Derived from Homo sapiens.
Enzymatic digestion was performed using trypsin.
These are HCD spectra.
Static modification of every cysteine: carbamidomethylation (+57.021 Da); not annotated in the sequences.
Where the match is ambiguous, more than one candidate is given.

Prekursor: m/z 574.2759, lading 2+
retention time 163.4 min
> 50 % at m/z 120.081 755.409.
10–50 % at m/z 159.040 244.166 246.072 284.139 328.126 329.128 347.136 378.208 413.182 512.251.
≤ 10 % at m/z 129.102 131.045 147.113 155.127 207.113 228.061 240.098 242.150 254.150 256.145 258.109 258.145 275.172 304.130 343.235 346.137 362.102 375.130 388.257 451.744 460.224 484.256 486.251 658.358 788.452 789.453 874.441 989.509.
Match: [Carbamyl]-DSFPWEVPK (near certain, 99%)
Modifications: carbamylation on the N-terminus; Mass error: +2.3 ppm; From protein: S-adenosylmethionine synthase isoform type-2 (MAT2A, P31153); Location: 383-391; Species: Homo sapiens; Measured neutral mass: 1146.537 Da; Order taken from the database: W5-E6
Fragment ions: 120.08: F immonium, 129.10: y1-H2O, 131.05: a1, 147.11: y1, 159.04: b1, 228.06: b2-H2O, 244.17: y2, 246.07: b2, 256.15: int(PW-CO), 284.14: int(PW), 343.24: y3, 375.13: b3-H2O, 378.21: y6^2, 413.18: int(PWE), 451.74: y7^2, 486.25: y8-H2O^2, 512.25: int(PWEV), 658.36: y5, 755.41: y6, 989.51: y8